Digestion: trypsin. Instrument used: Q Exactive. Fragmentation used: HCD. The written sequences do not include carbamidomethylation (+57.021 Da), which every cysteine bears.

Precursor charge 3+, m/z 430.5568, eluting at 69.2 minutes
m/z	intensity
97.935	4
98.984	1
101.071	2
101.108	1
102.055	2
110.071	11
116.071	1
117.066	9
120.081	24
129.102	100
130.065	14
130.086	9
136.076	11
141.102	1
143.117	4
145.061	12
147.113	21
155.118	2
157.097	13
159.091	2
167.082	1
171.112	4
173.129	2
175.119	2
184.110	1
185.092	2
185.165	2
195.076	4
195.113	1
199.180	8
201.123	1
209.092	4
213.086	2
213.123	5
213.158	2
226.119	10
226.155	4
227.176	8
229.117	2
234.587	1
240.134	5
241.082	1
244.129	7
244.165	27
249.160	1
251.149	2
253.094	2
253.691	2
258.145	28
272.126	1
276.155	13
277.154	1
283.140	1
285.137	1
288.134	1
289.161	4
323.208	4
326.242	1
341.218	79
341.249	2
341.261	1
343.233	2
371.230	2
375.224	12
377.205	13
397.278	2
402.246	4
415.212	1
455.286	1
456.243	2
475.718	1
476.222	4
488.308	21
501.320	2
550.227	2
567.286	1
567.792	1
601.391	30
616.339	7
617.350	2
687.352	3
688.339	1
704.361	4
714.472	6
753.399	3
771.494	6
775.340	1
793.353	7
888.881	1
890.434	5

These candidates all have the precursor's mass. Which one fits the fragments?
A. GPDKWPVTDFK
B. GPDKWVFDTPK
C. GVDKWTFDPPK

C, GVDKWTFDPPK.

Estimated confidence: 99%
Peak labels:
m/z 147.113: y1
m/z 244.165: y2
m/z 341.218: y3
m/z 171.112: y3^2
m/z 456.243: y4
m/z 704.361: y6
m/z 890.434: y7
m/z 567.286: y9^2
m/z 157.097: b2
m/z 272.126: b3
m/z 687.352: b6
m/z 130.086: y1-NH3
m/z 226.155: y2-H2O
m/z 323.208: y3-H2O
m/z 285.137: b5-NH3^2
m/z 129.102: a2
m/z 244.129: a3
m/z 185.092: int DP-CO
m/z 195.113: int PP
m/z 213.086: int DP
m/z 288.134: int WT
m/z 550.227: int WTFD
m/z 101.108: imm. K
m/z 120.081: imm. F
m/z 159.091: imm. W
m/z 567.792: y9^2+i